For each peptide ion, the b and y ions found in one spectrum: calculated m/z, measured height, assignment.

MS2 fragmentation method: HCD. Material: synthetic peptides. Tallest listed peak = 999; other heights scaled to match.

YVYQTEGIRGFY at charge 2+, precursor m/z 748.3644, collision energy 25
182.08 70 y1
263.14 689 b2
329.15 40 y2
386.17 30 y3
426.20 180 b3
535.77 50 y9^2+
542.27 220 y4
554.26 80 b4
584.29 30 b10^2+
617.30 440 y10^2+
657.83 70 b11^2+
666.83 20 y11^2+
712.38 380 y6
784.35 30 b6
841.42 370 y7
942.47 999 y8
954.46 30 b8
1070.53 480 y9
1110.56 80 b9
1167.58 40 b10
1233.59 919 y10
1314.65 30 b11
1332.66 60 y11

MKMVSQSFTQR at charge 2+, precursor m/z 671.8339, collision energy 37
175.12 300 y1
260.14 380 b2
303.18 50 y2
391.18 380 b3
404.23 40 y3
427.21 50 y7^2+
490.25 30 b4
551.29 90 y4
606.31 40 y10^2+
638.33 220 y5
766.38 140 y6
853.42 969 y7
952.48 709 y8
1083.53 999 y9
1211.62 50 y10

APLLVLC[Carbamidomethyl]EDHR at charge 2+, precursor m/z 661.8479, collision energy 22
169.10 190 b2
175.12 130 y1
282.18 360 b3
312.18 749 y2
395.27 579 b4
427.20 80 y3
464.72 40 y7^2+
494.33 619 b5
521.26 340 y8^2+
556.25 120 y4
577.80 290 y9^2+
607.42 300 b6
626.33 599 y10^2+
716.28 659 y5
767.45 60 b7
829.36 999 y6
896.49 40 b8
928.43 739 y7
1011.52 360 b9
1041.51 300 y8
1148.58 60 b10
1154.60 160 y9

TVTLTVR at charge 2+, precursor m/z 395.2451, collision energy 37
175.12 410 y1
201.12 350 b2
274.19 80 y2
302.17 20 b3
375.24 280 y3
488.32 200 y4
589.37 999 y5
688.44 30 y6

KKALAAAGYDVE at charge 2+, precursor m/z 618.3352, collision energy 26
148.06 330 y1
247.13 390 y2
257.20 40 b2
328.23 30 b3
362.16 40 y3
437.76 40 b9^2+
441.32 90 b4
495.27 999 b10^2+
512.36 140 b5
525.22 10 y4
544.81 949 b11^2+
582.24 40 y5
583.39 140 b6
653.28 50 y6
654.43 170 b7
711.45 60 b8
724.31 60 y7
795.35 20 y8
874.51 150 b9
908.44 20 y9
989.54 609 b10
1088.61 190 b11
1107.57 20 y11

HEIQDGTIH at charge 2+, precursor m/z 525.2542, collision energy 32
156.08 999 y1
267.11 440 b2
269.16 140 y2
380.19 120 b3
427.23 80 y4
508.25 60 b4
542.26 60 y5
623.28 110 b5
670.32 50 y6
680.30 50 b6
781.35 140 b7
783.40 220 y7
894.43 130 b8
912.44 140 y8

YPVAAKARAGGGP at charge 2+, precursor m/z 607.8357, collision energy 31
116.07 30 y1
173.09 20 y2
230.11 10 y3
261.12 270 b2
358.17 10 y5
360.19 130 b3
392.72 20 y9^2+
428.24 150 y10^2+
431.23 130 b4
477.78 170 y11^2+
493.28 10 b10^2+
502.27 50 b5
514.27 50 y6
521.79 20 b11^2+
526.30 999 y12^2+
550.30 60 b12^2+
585.31 200 y7
630.36 40 b6
701.40 10 b7
713.41 220 y8
784.44 360 y9
855.48 529 y10
857.50 20 b8
954.55 320 y11
1051.60 60 y12
1099.60 10 b12

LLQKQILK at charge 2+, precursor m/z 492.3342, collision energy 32
147.11 430 y1
227.18 280 b2
260.20 260 y2
355.23 130 b3
362.74 20 b6^2+
373.28 100 y3
379.25 140 y6^2+
435.79 569 y7^2+
483.33 230 b4
501.34 210 y4
611.39 370 b5
629.43 549 y5
724.47 330 b6
757.49 999 y6
837.56 110 b7
870.58 290 y7

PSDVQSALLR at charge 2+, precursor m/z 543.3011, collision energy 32
175.12 200 y1
185.09 380 b2
288.20 80 y2
300.12 849 b3
393.75 10 y7^2+
399.19 310 b4
401.29 100 y3
472.32 160 y4
527.25 110 b5
559.36 699 y5
614.28 20 b6
685.32 20 b7
687.41 949 y6
786.48 410 y7
798.40 20 b8
901.51 679 y8
911.48 10 b9
988.54 999 y9

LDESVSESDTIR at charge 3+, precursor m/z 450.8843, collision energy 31
175.12 644 y1
229.12 777 b2
288.20 200 y2
358.16 311 b3
389.25 333 y3
445.19 400 b4
504.28 377 y4
544.26 67 b5
591.31 999 y5
631.29 44 b6
720.35 222 y6
807.38 244 y7
906.45 44 y8

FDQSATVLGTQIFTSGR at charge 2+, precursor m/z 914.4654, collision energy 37
175.12 180 y1
232.14 90 y2
263.10 180 b2
319.17 110 y3
391.16 150 b3
420.22 180 y4
478.19 60 b4
567.29 260 y5
680.37 120 y6
808.43 130 y7
909.48 180 y8
966.50 999 y9
1020.50 50 b10
1079.58 999 y10
1178.65 400 y11
1279.70 559 y12
1350.74 210 y13
1437.77 250 y14

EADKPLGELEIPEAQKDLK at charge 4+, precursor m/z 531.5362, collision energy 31
147.11 100 y1
260.20 320 y2
310.17 40 y8^3+
375.22 30 y3
416.23 10 y7^2+
428.58 30 y11^3+
464.76 999 y8^2+
477.25 10 b9^2+
503.32 30 y4
521.30 250 y9^2+
560.65 10 y15^3+
585.82 190 y10^2+
631.38 30 y5
642.36 160 y11^2+
665.36 30 y18^3+
702.41 90 y6
706.89 20 y12^2+
711.37 20 b7
735.40 50 y13^2+
831.46 60 y7
840.46 50 y15^2+
928.51 470 y8
953.49 20 b9
1041.59 20 y9
1082.54 20 b10
1170.64 20 y10

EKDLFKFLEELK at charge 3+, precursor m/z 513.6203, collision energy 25
147.11 190 y1
258.14 40 b2
260.20 689 y2
316.19 20 y5^2+
373.17 80 b3
381.21 20 b6^2+
389.24 60 y3
389.72 260 y6^2+
453.77 200 y7^2+
454.75 40 b7^2+
486.26 40 b4
511.29 30 b8^2+
518.28 380 y4
527.30 230 y8^2+
575.81 30 b9^2+
583.84 350 y9^2+
631.37 370 y5
633.32 80 b5
640.33 230 b10^2+
641.36 999 y10^2+
696.87 90 b11^2+
705.41 80 y11^2+
761.42 70 b6
778.43 589 y6
906.53 50 y7
908.49 10 b7
1053.60 20 y8
1279.66 10 b10